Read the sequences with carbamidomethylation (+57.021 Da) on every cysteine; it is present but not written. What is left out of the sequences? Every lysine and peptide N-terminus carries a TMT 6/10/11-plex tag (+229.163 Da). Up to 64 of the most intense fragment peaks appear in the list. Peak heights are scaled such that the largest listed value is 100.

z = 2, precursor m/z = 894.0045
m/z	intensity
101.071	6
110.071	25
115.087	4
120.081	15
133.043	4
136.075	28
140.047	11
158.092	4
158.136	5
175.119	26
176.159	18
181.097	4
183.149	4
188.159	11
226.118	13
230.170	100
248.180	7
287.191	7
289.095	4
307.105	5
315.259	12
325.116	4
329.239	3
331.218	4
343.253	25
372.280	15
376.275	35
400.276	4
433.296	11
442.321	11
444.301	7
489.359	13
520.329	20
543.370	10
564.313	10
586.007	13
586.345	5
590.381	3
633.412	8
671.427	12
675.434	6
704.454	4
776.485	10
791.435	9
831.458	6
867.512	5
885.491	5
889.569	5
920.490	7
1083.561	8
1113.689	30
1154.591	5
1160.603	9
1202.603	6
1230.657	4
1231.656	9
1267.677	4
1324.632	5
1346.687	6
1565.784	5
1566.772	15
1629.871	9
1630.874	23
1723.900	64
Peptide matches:
1) LVDFSEYAISGK	very strong, 99%
Modified residues: only the fixed ones; Formula: C77[13C]8H133N15[15N]2O24; Monoisotopic mass: 1785.9918 Da; Error: +1.5 ppm; Explained intensity: 39%; Protein's organism: Nematostella vectensis; Precursor neutral mass: 1785.994 Da
Interpreted peaks:
ion	m/z
imm. F	120.081
imm. Y	136.075
intact tag	230.170
a1	315.259
b1	343.253
y1	376.275
y2	433.296
b2	442.321
y3	520.329
y4	633.412
y5	704.454
y6	867.512
precursor-NH3++	885.491
b6	920.490
b7	1083.561
b8	1154.591
y9	1230.657
b9	1267.677

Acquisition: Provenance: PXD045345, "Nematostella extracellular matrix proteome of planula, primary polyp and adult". The sample comes from Nematostella vectensis. Sample details: material: decellularized mesoglea (extracellular matrix). The proteins had been digested by trypsin. Analysis was carried out on Q Exactive.